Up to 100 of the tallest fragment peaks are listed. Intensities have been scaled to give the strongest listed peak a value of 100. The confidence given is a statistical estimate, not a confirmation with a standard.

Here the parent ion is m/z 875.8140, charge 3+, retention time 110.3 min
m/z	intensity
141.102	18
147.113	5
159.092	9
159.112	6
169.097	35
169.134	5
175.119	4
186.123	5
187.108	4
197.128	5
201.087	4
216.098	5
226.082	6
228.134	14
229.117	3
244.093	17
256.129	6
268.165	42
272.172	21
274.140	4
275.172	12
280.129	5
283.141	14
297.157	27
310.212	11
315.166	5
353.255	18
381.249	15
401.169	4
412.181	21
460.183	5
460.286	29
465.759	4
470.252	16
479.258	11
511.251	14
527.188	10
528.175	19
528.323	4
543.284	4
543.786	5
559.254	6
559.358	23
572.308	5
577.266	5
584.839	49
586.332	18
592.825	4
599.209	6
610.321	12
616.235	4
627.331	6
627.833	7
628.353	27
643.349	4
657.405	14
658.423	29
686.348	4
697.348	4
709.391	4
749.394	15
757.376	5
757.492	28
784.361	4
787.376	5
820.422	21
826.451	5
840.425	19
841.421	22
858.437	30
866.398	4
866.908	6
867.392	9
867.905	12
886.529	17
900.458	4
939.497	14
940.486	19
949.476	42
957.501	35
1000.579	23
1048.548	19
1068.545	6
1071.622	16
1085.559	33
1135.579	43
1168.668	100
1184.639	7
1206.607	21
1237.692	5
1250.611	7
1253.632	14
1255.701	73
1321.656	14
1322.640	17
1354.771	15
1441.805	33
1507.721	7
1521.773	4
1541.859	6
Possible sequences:
  APVIFDNTVQVSVSPANEVVVK(+57.02)GAK [low]
  APVIFDNTVQVSVSPANEVVVKGAK(+57.02) [very low]
Neutral mass: 2624.420 Da
What each peak is, taking the likeliest candidate: a2 = 141.10, y1 = 147.11, internal VS-CO = 159.11, b2 = 169.10, internal PV-CO = 169.13, internal VS = 187.11, internal PV = 197.13, internal NT = 216.10, internal NE-H2O = 226.08, internal VQ = 228.13, internal EV = 229.12, internal NE = 244.09, internal SPA = 256.13, b3 = 268.17, internal SVS = 274.14, y3 = 275.17, internal PAN = 283.14, internal NTV-H2O = 297.16, internal PVI = 310.21, internal NTV = 315.17, a4 = 353.26, b4 = 381.25, internal PANE = 412.18, y4 = 460.29, internal PANEV = 511.25, b5 = 528.32, y5 = 559.36, internal PVIFD = 572.31, y11²⁺ = 584.84, internal PANEVV = 610.32, y12²⁺ = 628.35, b6 = 643.35, y6 = 658.42, internal PVIFDN = 686.35, b7 = 757.38, y7 = 757.49, y16-NH3²⁺ = 826.45, b8-H2O = 840.43, b8-NH3 = 841.42, b8 = 858.44, y8 = 886.53, b9-H2O = 939.50, b9-NH3 = 940.49, b9 = 957.50, y9 = 1000.58, b10-NH3 = 1068.55, y10 = 1071.62, b10 = 1085.56, y11 = 1168.67, b11 = 1184.64, y12-H2O = 1237.69, y12 = 1255.70, y13 = 1354.77, y14 = 1441.81

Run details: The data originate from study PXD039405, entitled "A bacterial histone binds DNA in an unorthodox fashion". Sample conditions: organism: Bdellovibrio bacteriovorus; material: cells; extract: whole cell extract; method: Q Exactive, HCD, 120 min gradient. For digestion, trypsin was used. Spectra were acquired by HCD fragmentation.